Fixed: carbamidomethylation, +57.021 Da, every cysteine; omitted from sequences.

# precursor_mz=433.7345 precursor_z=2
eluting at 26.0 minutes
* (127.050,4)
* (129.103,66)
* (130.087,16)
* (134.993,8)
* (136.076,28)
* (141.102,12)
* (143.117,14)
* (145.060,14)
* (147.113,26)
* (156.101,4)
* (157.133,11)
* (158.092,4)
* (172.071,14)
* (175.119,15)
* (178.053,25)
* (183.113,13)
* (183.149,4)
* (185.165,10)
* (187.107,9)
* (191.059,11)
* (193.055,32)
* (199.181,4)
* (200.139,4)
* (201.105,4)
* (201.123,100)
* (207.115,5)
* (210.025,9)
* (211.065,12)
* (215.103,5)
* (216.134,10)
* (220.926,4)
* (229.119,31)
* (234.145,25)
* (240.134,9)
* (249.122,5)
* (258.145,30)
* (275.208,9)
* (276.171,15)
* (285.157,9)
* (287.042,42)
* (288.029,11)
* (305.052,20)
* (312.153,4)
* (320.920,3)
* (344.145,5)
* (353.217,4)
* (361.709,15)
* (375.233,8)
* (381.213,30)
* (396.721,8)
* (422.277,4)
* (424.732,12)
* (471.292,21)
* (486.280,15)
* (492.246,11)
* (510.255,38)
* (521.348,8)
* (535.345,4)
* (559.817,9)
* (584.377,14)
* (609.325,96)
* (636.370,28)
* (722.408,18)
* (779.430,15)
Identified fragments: [(147.113, "y1+"), (234.145, "y2+"), (381.213, "y3+"), (510.255, "y4+"), (609.325, "y5+"), (722.408, "y6+"), (361.709, "y6++"), (779.430, "y7+"), (145.060, "b2+"), (258.145, "b3+"), (129.103, "y1-H2O+"), (130.087, "y1-NH3+"), (216.134, "y2-H2O+"), (492.246, "y4-H2O+"), (127.050, "b2-H2O+"), (240.134, "b3-H2O+"), (424.732, "parent-H2O++")]
Proposed sequence: SGIVEFSK (0.99)
Modifications: none
Elemental formula: C39H63N9O13
Theoretical neutral mass: 865.4545 Da
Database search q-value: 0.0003
Stretches of unproven order: none

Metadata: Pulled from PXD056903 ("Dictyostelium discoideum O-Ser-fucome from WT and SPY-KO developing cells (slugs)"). Derived from Dictyostelium discoideum. O-fucosylated proteins of Dictyostelium discoideum slugs were captured by immunoprecipitation with anti-O-Ser-fucose antibodies. Wild-type AX3 was compared with a spy knockout lacking the O-fucosyltransferase, using three biological replicates with three technical replicates each. Experimental condition: strain: AX3; genotype: wild type; treatment: immunoprecipitation with anti-O-Ser-fucose antibody; extract: anti-FOS immunoprecipitate. Proteolysis: trypsin. MS2 spectra: HCD, acquired on Q Exactive Plus.